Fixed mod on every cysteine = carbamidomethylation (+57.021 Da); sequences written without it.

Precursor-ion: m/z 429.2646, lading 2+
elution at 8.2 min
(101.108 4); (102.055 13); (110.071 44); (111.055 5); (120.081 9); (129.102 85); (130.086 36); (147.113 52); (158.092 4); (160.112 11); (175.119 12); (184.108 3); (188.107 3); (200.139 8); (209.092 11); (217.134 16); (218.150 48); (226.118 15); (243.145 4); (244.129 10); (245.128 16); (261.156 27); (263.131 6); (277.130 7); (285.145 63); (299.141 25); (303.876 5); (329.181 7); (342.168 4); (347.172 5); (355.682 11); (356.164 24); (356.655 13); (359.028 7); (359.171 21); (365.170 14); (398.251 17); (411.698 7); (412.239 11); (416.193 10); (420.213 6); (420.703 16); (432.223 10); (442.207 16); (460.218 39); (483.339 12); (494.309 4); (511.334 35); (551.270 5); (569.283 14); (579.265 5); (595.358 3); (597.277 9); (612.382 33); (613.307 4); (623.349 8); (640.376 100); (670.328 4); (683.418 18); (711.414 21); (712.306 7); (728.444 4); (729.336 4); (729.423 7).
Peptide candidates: {"RVAALEAK": 0.80, "QLRLEAK": 0.15}
More than one sequence is compatible with the scan.
Peaks accounted for (top candidate):
101.108,immonium K
102.055,immonium E
129.102,y1-H2O+
130.086,y1-NH3+
147.113,y1+
200.139,y2-H2O+
218.150,y2+
329.181,y3-H2O+
398.251,b4+
483.339,a5+
494.309,b5-NH3+
511.334,b5+
612.382,a6+
623.349,b6-NH3+
640.376,b6+
683.418,a7+
711.414,b7+

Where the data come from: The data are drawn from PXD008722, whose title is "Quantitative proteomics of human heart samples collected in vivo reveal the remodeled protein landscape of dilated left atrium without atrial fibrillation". Sample from Homo sapiens. Sample details: material: right atrium biopsy; clinical group: mitral valve regurgitation; fraction: 10. Proteins were proteolysed with trypsin. Peptides were fragmented with HCD and the spectra were recorded on Q Exactive.